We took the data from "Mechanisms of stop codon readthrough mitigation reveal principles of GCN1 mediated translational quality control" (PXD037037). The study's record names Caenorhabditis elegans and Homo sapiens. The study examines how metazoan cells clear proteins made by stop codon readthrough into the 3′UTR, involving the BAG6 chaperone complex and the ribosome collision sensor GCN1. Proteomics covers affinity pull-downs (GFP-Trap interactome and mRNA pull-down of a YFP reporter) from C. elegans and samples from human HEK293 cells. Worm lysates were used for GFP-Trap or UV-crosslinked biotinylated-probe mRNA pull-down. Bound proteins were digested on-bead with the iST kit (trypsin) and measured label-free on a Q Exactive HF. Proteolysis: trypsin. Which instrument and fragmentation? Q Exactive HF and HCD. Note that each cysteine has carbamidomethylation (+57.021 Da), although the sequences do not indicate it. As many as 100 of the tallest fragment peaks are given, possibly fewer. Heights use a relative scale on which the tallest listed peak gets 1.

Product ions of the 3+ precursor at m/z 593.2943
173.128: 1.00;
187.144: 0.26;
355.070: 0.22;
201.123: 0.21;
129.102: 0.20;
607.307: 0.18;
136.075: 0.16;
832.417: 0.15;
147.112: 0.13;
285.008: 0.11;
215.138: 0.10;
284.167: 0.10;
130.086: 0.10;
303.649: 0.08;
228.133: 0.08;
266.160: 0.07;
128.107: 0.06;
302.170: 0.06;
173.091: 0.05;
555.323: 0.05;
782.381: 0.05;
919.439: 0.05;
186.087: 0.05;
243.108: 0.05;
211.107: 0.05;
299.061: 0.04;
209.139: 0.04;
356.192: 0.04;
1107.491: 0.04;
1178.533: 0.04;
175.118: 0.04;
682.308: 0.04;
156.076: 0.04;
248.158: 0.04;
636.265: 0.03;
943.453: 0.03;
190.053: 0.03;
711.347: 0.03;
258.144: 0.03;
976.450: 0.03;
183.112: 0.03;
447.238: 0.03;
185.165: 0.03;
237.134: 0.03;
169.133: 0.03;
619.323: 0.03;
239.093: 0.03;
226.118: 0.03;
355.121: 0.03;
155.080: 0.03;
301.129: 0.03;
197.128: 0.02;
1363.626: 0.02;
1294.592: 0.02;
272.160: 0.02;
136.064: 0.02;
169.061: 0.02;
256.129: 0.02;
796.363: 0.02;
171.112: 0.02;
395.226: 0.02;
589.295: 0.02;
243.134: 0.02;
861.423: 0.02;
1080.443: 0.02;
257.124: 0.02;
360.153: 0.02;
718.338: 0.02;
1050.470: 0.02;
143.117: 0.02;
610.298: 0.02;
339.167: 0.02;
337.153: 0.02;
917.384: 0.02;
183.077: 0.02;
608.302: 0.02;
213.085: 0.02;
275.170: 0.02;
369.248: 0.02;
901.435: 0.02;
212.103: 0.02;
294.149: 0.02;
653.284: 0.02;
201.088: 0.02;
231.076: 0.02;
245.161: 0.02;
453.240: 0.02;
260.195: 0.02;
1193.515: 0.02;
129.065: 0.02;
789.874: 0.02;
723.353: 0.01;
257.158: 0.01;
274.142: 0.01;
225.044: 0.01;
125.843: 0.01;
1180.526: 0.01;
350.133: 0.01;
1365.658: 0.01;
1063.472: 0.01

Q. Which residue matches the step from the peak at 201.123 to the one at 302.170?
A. Peak-to-peak difference 101.047; matches threonine (T), residue mass 101.048.

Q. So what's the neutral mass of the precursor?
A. Applying (m/z − 1.00728) × 3 yields 1776.861 Da.

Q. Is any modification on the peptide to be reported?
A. No, there is none to report.

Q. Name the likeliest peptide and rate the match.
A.
1) TVTLGQAGMHATYYHK 0.99

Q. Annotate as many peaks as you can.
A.
129.102  y1-H2O
130.086  y1-NH3
136.075  imm(Y)
147.112  y1
173.128  a2
183.112  b2-H2O
201.123  b2
257.124  internal GQA
266.160  y2-H2O
272.160  internal TLG
284.167  y2
302.170  b3
447.238  y3
610.298  y4
682.308  y12^2
711.347  y5
782.381  y6
901.435  y7-H2O
919.439  y7
1050.470  y8
1107.491  y9
1178.533  y10
1363.626  y12

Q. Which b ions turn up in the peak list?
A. b2 and b3.